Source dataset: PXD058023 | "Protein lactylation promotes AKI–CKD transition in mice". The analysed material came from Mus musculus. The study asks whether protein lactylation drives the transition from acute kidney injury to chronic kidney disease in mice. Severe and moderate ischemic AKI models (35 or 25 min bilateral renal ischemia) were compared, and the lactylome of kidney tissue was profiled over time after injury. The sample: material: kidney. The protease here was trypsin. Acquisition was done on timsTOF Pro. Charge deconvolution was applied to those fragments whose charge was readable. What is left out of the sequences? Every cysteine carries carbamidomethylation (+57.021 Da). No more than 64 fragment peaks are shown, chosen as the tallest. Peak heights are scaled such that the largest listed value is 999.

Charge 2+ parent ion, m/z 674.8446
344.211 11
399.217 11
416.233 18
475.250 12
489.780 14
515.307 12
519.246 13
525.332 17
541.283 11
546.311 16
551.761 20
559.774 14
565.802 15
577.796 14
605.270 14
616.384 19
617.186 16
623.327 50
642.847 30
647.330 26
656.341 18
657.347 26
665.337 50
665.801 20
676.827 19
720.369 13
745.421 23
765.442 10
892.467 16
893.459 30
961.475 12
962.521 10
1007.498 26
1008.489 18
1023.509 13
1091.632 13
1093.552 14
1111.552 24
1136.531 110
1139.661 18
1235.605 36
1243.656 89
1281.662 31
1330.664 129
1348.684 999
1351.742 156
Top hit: LVEDM[Oxidation]ENK[hydroxyisobutyryl]IR
P(correct): 0.40
Alternatives: anything else (0.60)
Observed mass: 1347.675 Da
Peak assignments: 559.774: y(8)-H2O(2+), 616.384: y(4), 642.847: precursor-CH4SO(2+), 745.421: y(5), 892.467: y(6), 1007.498: y(7), 1136.531: y(8), 1235.605: y(9), 1348.684: precursor